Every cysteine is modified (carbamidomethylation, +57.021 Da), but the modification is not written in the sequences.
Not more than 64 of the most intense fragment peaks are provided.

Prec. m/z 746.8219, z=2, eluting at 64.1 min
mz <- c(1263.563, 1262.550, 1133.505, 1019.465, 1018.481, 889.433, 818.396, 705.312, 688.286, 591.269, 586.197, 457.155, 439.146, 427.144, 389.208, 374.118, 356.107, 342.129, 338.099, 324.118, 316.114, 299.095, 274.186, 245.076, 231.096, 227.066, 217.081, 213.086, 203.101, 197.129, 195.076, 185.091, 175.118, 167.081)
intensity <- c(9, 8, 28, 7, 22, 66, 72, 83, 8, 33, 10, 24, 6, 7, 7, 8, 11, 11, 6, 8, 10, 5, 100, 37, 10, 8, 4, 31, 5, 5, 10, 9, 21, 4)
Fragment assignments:
mz,ion
175.118,y1 +R
274.186,y2 +V
389.208,y3 +D
591.269,y5 +SD
705.312,y6 +N
818.396,y7 +L
889.433,y8 +A
1018.481,y9 +E
1133.505,y10 +D
1262.550,y11 +E
231.096,b2 +ET
688.286,y6-NH3
213.086,b2-H2O
342.129,b3-H2O
457.155,b4-H2O
586.197,b5-H2O
203.101,a2
217.081,int ED-CO
227.066,int ED-H2O
245.076,int ED
316.114,int DEA
356.107,int EDE-H2O
374.118,int EDE
1263.563,y11 iso1
Suggested sequence: ETEDEALNSDDVR (prob. 99%)
Formula: C58H93N17O29 | Calculated mass: 1491.6325 Da | Precursor mass error: -2.2 ppm | Share of listed intensity explained: 90% | Cleavages seen: 10 of 12 | Neutral mass: 1491.629 Da | Cleavage: one end was not made by the enzyme | Order taken from the database: E1-T2, S9-D10

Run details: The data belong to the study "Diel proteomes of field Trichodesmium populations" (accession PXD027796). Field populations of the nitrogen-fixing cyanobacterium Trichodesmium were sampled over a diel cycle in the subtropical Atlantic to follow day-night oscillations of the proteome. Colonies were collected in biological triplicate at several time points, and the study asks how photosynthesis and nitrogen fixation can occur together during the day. Recorded for this sample: organism: Trichodesmium; material: colonies of mixed morphology; setting: open ocean surface, subtropical Atlantic; extract: SDS protein extract, tryptic digest. The peptides come from proteins digested with trypsin. Instrument of acquisition: Q Exactive HF.